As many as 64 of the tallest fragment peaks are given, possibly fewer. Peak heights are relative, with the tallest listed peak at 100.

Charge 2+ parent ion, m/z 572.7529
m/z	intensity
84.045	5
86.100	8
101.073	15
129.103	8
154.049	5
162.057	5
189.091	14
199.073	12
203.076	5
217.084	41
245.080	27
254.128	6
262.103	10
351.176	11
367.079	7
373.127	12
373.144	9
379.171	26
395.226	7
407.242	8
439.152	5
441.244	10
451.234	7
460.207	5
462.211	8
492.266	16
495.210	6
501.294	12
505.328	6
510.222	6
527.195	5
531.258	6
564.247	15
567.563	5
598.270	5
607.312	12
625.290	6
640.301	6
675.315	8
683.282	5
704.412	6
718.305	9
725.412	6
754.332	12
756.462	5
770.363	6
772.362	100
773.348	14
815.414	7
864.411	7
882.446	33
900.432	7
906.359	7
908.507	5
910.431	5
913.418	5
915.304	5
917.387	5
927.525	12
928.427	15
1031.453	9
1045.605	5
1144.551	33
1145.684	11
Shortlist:
1. DEQPGSHIDF | firm
Modified residues: none
Calculated mass: 1143.4833 Da
Error: +7.0 ppm
Explained intensity: 46%
Protein: Retinoblastoma-like protein 1 (RBL1, P28749)
Protein positions: 447-456
Peak annotations: imm. E-H2O = 84.05, imm. Q = 101.07, a2 = 217.08, b2 = 245.08, b3 = 373.13, int. PGSH = 379.17, int. PGSHI = 492.27, b5 = 527.20, y4 = 531.26, prec-NH3^2+ = 564.25, y6 = 675.32, y7-H2O = 754.33, y7 = 772.36, b8 = 864.41, y8-H2O = 882.45, y8 = 900.43

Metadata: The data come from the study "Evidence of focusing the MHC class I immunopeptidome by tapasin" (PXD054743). Biological source: Homo sapiens. Conditions of this sample: strain: LCL 721.220; material: B-lymphoblast cell line; genotype: HLA-B*44:05 W147A mutant with tapasin; extract: MHC class I immunoaffinity purified peptides, acid eluted; fraction: 4. No enzymatic digestion preceded the measurement of these peptides. Note that the instrument was TripleTOF 5600.